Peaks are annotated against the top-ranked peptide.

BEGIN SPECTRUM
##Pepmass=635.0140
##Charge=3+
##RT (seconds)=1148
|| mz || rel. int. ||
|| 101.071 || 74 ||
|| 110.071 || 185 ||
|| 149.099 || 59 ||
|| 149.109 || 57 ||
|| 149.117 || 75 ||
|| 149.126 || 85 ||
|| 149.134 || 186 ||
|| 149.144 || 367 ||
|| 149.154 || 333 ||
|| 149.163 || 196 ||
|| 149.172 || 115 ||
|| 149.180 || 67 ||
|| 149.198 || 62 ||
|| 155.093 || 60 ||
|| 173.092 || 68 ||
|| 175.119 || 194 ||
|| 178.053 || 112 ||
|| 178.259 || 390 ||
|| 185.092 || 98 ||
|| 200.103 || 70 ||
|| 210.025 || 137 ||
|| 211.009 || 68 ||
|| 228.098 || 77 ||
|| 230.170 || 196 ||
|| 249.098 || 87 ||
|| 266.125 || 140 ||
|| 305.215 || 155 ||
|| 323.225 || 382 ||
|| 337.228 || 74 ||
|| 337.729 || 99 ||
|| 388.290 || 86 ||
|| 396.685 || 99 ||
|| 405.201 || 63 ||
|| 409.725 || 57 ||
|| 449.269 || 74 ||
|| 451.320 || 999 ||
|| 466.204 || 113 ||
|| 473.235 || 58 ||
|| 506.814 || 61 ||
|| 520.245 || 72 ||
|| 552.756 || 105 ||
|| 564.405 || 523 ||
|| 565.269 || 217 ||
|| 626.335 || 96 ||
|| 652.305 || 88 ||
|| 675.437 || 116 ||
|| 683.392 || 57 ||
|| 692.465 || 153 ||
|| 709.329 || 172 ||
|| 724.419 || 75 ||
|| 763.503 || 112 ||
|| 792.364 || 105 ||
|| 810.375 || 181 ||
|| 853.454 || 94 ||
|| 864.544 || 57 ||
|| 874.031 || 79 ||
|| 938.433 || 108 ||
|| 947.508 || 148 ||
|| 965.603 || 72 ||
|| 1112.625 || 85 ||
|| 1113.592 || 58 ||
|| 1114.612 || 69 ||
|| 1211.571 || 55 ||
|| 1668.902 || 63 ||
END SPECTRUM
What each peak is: 451.320: y1 +K[TMTpro], 564.405: y2 +L, 692.465: y3 +Q, 763.503: y4 +A, 864.544: y5 +T, 965.603: y6 +T, 266.125: b2 +HQ, 466.204: b4 +AE, 565.269: b5 +V, 652.305: b6 +S, 709.329: b7 +G, 810.375: b8 +T, 938.433: b9 +Q, 520.245: b10 2+ +T, 1211.571: b12 +TA, 675.437: y3-NH3, 249.098: b2-NH3, 792.364: b8-H2O, 396.685: b8-H2O 2+, 173.092: int(TA), 200.103: int(QA), 101.071: imm(Q), 110.071: imm(H), 305.215: intact tag
Assignment: HQAEVSGTQTTAQLK[TMTpro], almost certain, 99%
Formula: C74[13C]7H136N22[15N]2O28
Monoisotopic mass: 1902.0131 Da
Intensity explained: 46%
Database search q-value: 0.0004
Source protein: Neuronal cell adhesion molecule (Nrcam, Q810U4)
Residues: 690-704
Neutral mass: 1902.020 Da
Stretches of unproven order: H1-Q2, A3-E4

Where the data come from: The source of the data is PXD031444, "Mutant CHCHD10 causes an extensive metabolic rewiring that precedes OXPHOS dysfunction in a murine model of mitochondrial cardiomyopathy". The sample was sourced from Mus musculus. Conditions of this sample: material: heart. Proteins were digested with trypsin. Spectra were recorded on Orbitrap Fusion Lumos using HCD fragmentation.